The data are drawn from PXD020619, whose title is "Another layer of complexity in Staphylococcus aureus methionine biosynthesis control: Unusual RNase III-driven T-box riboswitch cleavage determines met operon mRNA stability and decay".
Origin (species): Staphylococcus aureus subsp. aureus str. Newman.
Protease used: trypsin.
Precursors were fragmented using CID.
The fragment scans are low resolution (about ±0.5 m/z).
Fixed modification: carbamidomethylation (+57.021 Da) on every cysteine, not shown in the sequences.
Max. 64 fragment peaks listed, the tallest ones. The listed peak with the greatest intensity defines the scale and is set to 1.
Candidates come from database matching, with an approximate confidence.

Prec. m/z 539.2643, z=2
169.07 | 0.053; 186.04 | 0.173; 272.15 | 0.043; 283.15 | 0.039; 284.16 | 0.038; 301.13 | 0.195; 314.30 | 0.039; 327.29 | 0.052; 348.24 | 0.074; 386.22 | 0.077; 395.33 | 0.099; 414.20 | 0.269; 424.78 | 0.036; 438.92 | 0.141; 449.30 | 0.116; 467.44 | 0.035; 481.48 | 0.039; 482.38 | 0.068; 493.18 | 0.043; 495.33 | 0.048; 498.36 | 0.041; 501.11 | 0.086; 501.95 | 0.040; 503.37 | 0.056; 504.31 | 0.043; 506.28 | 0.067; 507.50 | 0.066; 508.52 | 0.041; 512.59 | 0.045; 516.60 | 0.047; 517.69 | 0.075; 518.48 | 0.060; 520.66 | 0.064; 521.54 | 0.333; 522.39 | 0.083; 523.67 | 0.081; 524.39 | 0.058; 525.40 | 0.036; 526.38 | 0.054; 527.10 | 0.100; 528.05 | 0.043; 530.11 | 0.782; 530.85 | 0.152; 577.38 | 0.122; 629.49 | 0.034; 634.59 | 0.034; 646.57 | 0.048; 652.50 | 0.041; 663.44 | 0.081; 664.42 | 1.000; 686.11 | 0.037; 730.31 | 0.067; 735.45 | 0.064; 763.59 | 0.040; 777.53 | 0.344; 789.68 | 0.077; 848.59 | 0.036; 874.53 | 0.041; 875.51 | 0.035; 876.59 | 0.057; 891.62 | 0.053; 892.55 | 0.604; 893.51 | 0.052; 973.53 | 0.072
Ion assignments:
y2 348.24
y3 449.30
y4 577.38
y5 664.42
y6 777.53
y7 892.55
b2 186.04
b3 301.13
b4 414.20
b5 501.11
b6 629.49
b7 730.31
y7-H2O 874.53
b2-NH3 169.07
b3-H2O 283.15
parent-H2O++ 530.11
Sequence: NADISQTYR[+10.0083]
Estimated probability: 99%
Not ruled out: none
PTMs: a heavy SILAC label on R9 | Elemental formula: C38[13C]6H70N10[15N]4O17 | Theoretical neutral mass: 1076.5126 Da | Protein's organism: Staphylococcus aureus | Order not shown by the fragments: N1-A2, Y8-R9